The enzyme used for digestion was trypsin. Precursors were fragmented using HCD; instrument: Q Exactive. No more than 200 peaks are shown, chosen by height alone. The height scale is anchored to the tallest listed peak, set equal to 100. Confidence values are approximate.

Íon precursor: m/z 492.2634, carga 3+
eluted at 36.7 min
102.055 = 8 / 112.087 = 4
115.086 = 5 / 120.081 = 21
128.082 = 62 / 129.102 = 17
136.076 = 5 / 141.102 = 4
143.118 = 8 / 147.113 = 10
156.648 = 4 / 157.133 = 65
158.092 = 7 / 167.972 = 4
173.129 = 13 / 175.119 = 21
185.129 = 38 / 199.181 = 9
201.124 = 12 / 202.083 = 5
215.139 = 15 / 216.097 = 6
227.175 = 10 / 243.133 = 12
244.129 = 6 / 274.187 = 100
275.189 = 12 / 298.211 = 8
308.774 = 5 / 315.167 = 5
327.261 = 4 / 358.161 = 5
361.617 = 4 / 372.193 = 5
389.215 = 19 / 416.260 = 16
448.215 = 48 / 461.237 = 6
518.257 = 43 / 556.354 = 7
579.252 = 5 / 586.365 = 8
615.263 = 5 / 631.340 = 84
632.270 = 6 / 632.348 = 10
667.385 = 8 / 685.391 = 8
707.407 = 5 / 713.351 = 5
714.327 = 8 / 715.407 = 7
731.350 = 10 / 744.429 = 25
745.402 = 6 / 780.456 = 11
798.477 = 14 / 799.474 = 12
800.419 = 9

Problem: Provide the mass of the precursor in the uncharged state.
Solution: First m/z − 1.00728, then × 3: 1473.768 Da.

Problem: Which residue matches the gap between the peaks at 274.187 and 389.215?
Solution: Here the gap is 115.028, a match for aspartate (D) with its residue mass of 115.027.

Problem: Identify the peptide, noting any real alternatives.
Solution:
1. LSNTTDVILEDVR (confidence 0.99)

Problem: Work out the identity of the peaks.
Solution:
- immonium E, 102.055
- immonium R-NH3, 112.087
- y1-NH3, 158.092
- a2, 173.129
- y1, 175.119
- internal-IL-CO, 199.181
- b2, 201.124
- internal-SN, 202.083
- internal-LE-CO, 215.139
- internal-NT, 216.097
- internal-IL, 227.175
- internal-LE, 243.133
- y2, 274.187
- y2 iso1, 275.189
- b3, 315.167
- internal-LED, 358.161
- y3-NH3, 372.193
- y3, 389.215
- y4, 518.257
- b6-NH3, 615.263
- y5, 631.340
- y5 iso1, 632.348
- b7-H2O, 713.351
- b7-NH3, 714.327
- b7, 731.350
- y6, 744.429

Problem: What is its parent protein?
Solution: Acyl-CoA dehydrogenase, C-terminal domain protein (HMP0721_1528, E6MHP3, Pseudoramibacter alactolyticus), residues 205 to 217.

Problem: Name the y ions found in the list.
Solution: y1, y2, y3, y4, y5 and y6.

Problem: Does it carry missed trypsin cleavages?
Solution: No.